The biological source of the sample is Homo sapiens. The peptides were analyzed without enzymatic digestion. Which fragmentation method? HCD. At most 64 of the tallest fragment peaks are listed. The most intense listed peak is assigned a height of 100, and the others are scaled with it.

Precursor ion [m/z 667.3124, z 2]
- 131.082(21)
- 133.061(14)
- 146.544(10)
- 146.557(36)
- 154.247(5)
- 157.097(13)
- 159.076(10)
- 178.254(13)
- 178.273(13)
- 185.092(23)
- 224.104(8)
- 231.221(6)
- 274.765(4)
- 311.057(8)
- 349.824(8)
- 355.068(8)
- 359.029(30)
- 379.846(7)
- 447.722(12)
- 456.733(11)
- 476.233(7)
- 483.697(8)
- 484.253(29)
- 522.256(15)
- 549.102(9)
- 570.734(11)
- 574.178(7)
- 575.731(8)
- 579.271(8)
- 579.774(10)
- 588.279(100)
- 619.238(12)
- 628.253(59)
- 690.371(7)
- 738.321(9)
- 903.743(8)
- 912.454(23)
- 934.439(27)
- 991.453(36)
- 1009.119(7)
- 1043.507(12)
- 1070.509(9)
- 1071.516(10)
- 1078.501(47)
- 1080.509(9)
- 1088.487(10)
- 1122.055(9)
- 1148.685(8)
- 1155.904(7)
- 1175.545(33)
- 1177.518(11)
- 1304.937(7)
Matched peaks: 131.082 = a2 | 133.061 = y2 | 159.076 = b2 | 579.271 = y13-H2O²⁺ | 579.774 = y13-H2O²⁺ 13C | 588.279 = y13²⁺ | 738.321 = y8 | 934.439 = y10 | 991.453 = y11 | 1070.509 = b12 | 1071.516 = b12 13C | 1078.501 = y12 | 1175.545 = y13
Peptide call: SAPSGPVRSSSGMGG
Reliability: firm
Mods: none | Chemical formula: C52H88N18O21S | Monoisotopic mass: 1332.6092 Da | Precursor mass error: +0.8 ppm | Intensity explained: 40% | Source protein: RNA-binding motif protein, X chromosome (RBMX, P38159) | Residues: 165-179 | Taxon: Homo sapiens